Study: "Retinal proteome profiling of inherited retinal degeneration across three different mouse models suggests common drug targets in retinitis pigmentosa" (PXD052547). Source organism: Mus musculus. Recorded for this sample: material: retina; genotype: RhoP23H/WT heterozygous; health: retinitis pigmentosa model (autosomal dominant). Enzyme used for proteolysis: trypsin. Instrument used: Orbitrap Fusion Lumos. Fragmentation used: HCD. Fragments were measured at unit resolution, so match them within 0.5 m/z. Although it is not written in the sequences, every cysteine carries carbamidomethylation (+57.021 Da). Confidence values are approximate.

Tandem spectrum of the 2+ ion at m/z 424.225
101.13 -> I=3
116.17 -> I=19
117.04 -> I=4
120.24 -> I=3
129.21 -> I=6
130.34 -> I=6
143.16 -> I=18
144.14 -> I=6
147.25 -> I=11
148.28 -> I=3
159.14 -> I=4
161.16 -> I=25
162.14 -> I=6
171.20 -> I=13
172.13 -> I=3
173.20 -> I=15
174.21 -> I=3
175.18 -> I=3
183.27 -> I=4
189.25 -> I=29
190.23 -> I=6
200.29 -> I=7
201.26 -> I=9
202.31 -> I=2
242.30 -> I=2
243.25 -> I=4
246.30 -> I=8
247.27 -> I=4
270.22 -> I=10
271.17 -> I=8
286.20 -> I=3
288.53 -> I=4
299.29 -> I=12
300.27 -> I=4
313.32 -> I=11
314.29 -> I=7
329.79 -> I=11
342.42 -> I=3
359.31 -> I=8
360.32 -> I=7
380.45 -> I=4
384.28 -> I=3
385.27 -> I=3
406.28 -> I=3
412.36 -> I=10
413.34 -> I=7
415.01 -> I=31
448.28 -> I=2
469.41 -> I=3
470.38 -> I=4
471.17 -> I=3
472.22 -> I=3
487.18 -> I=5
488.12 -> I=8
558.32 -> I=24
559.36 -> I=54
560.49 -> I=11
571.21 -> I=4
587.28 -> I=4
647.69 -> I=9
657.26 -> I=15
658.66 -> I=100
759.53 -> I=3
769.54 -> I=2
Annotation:
  101.13 a1
  129.21 y1-18
  147.25 y1
  246.30 y2
  415.01 p-18^2+
  488.12 b4 or y4
  559.36 y5
  560.49 y5 M+1
Assignment: KCAQNVK, 75%; alternatively SSNAEVIK, 10%
More than one sequence is compatible with the scan.
Precursor neutral mass: 846.435 Da